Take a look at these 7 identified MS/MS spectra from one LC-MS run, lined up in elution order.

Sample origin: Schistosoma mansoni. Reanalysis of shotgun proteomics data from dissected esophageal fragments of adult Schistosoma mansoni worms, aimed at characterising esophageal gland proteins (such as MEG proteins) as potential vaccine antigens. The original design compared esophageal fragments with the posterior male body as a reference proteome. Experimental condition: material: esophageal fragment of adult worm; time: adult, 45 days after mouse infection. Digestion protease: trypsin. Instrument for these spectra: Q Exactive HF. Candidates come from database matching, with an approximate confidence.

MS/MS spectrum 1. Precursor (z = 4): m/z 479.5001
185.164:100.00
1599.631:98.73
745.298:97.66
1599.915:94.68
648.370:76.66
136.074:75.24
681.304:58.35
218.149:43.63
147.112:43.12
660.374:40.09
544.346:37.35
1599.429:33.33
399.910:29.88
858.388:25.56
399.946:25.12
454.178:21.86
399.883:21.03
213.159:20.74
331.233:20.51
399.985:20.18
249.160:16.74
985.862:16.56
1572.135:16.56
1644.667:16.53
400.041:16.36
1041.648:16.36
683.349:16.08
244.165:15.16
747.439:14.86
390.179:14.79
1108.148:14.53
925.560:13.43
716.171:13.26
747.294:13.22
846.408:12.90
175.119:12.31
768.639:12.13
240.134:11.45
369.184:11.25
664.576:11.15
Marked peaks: y(1) at 147.112, y(2) at 218.149, y(3) at 331.233, y(5)++ at 244.165, y(6) at 544.346, b(3)-CH4SO at 369.184
Candidate: M[Oxidation]REEQNRPVSQGGVIAK (90%)
Modified residues: oxidation on M1
Theoretical neutral mass: 1913.9741 Da
Source protein: Secretory carrier-associated membrane protein (G4VH48)

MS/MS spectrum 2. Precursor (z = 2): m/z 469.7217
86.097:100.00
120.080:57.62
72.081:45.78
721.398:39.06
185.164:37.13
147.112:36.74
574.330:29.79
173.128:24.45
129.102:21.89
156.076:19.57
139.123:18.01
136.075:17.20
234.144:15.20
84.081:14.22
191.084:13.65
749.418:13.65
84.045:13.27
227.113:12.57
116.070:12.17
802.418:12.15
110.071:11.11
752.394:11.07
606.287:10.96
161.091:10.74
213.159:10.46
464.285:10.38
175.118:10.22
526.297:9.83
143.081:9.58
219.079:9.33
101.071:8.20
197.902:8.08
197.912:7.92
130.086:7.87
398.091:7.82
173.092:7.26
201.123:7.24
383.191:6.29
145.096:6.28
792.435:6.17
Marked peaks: y(1) at 147.112, y(2) at 234.144, y(5) at 606.287, y(1)-H2O at 129.102, y(1)-NH3 at 130.086, imm Q-NH3 at 84.045, imm K-NH3 at 84.081, imm Q at 101.071, imm F at 120.080
Candidate: FGQWADSK (90%)
Modified residues: none
Theoretical neutral mass: 937.4294 Da
Source protein: Putative homer (A0A3Q0KDV8)

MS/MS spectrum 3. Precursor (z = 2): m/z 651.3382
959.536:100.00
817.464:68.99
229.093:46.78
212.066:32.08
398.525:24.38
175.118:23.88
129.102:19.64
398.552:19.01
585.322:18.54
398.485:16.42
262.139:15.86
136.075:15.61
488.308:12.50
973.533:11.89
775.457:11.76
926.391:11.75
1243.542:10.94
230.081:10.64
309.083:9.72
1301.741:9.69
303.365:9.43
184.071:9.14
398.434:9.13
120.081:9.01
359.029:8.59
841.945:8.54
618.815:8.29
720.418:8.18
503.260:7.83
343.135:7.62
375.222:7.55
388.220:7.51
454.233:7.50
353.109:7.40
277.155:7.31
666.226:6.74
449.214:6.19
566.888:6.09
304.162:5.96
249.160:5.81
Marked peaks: y(2) at 262.139, y(3) at 375.222, y(4) at 488.308, y(7) at 775.457, y(9) at 959.536, b(2) at 229.093, b(3) at 343.135, y(1)-H2O at 129.102, b(2)-NH3 at 212.066, PSSSIL internal at 585.322
Candidate: NNNPSSSILIDK (99%)
Modified residues: none
Theoretical neutral mass: 1300.6623 Da

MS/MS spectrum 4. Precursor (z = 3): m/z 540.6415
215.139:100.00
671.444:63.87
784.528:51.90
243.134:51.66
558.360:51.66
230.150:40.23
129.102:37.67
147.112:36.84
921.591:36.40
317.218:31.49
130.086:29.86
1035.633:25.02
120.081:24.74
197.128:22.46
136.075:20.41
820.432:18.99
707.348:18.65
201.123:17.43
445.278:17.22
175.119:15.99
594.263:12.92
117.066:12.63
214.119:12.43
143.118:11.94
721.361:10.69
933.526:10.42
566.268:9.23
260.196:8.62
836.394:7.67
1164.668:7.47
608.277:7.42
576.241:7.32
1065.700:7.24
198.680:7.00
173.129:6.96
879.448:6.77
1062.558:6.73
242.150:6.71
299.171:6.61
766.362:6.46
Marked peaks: y(1) at 147.112, y(2) at 260.196, y(3) at 317.218, y(4) at 445.278, y(5) at 558.360, y(6) at 671.444, y(7) at 784.528, y(8) at 921.591, y(9) at 1035.633, y(10) at 1164.668, b(2) at 243.134, b(7) at 836.394, b(9) at 1062.558, y(1)-H2O at 129.102, y(1)-NH3 at 130.086, a(2) at 215.139, VN internal at 214.119, LQ internal at 242.150, LQG internal at 299.171
Candidate: LEVNENHLILQGLK (99%)
Modified residues: none
Theoretical neutral mass: 1618.9043 Da

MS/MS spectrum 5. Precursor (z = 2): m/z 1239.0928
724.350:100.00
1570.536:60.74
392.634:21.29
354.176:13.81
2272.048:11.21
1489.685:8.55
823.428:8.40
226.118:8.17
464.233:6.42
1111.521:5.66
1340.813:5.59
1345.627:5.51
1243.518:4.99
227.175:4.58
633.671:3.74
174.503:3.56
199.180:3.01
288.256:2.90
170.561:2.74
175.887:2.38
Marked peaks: y(4) at 464.233, y(6) at 724.350, y(7) at 823.428, y(10) at 1111.521, y(12) at 1345.627, y(14) at 1489.685, b(2) at 227.175, a(2) at 199.180, PQ internal at 226.118, PQQ internal at 354.176
Candidate: IISSPQQSFGSSFSSNVPYSTEK (90%)
Modified residues: none
Theoretical neutral mass: 2476.1758 Da
Source protein: Putative synapsin (A0A3Q0KL50)

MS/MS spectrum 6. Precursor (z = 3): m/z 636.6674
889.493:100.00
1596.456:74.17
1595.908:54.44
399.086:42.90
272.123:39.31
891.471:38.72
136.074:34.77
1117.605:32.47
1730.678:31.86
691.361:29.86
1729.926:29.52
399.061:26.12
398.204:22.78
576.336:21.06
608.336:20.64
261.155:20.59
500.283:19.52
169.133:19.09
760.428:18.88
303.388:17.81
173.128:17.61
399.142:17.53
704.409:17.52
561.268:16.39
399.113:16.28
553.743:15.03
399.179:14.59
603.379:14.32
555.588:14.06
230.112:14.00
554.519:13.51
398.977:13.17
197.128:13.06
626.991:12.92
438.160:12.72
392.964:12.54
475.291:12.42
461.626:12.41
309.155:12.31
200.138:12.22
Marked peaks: y(2) at 261.155, y(4) at 475.291, y(5) at 576.336, y(6) at 691.361, y(8) at 891.471, b(3) at 230.112, y(11)-NH3++ at 608.336, b(6)-H2O at 561.268, imm Y at 136.074
Candidate: TGAYSVPVLESIDTTINK (90%)
Modified residues: none
Theoretical neutral mass: 1906.9888 Da
Source protein: RNA helicase (A0A3Q0KVF3)

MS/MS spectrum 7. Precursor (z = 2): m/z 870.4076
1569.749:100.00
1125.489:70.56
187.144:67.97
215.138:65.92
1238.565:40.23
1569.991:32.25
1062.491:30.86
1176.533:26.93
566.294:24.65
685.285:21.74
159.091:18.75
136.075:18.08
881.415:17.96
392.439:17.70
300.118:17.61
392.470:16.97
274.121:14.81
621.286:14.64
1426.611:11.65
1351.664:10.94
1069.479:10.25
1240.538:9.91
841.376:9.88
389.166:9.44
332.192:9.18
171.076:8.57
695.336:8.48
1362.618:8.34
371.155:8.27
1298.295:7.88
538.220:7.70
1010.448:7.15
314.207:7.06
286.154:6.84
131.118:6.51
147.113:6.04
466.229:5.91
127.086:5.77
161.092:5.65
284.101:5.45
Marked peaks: y(1) at 147.113, y(3) at 332.192, y(5) at 566.294, y(6) at 695.336, y(7) at 881.415, y(8) at 1010.448, y(9) at 1125.489, y(10) at 1238.565, y(11) at 1351.664, b(4) at 389.166, b(2)-H2O at 171.076, b(3)-H2O at 300.118, b(4)-H2O at 371.155, a(2) at 161.092, imm W at 159.091
Candidate: TSEALIDEWESFGQK (99%)
Modified residues: none
Theoretical neutral mass: 1738.8050 Da
Further peaks fit a co-eluting peptide: TIVWNGPMGVFEM[Oxidation]DK (2+, m/z 870.41): b(2) at 215.138, b(3) at 314.207, y(4) at 538.220, y(5) at 685.285, y(7) at 841.376, y(11) at 1240.538, y(12) at 1426.611